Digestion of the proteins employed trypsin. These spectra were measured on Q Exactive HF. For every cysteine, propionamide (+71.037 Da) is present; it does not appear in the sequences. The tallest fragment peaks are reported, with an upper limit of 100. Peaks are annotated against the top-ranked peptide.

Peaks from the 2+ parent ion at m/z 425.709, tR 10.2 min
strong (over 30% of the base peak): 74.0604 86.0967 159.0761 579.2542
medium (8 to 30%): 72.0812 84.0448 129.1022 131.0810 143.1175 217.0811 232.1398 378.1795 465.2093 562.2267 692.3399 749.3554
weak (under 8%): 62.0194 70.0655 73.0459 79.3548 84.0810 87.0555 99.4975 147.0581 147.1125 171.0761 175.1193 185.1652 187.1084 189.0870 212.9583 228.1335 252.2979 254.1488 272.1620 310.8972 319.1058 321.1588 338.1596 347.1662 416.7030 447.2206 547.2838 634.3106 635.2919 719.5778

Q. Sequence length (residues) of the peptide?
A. It contains 8 residues.

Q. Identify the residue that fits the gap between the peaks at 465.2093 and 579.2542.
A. The distance between the peaks is 114.0449, which fits the residue mass of asparagine (N), 114.0429.

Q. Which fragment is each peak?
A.
m/z 147.1125: y1
m/z 321.1588: y2
m/z 378.1795: y3
m/z 465.2093: y4
m/z 579.2542: y5
m/z 692.3399: y6
m/z 749.3554: y7
m/z 159.0761: b2
m/z 272.1620: b3
m/z 129.1022: y1-H2O
m/z 562.2267: y5-NH3
m/z 338.1596: y6-NH3++
m/z 254.1488: b3-H2O
m/z 74.0604: a1
m/z 131.0810: a2
m/z 416.7030: parent-H2O++
m/z 228.1335: internal-LN
m/z 319.1058: internal-SGC
m/z 84.0810: K-NH3 immonium
m/z 86.0967: L/I immonium
m/z 87.0555: N immonium

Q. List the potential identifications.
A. TGLNSGCK
Chance of being right: 0.99
Also possible: none in contention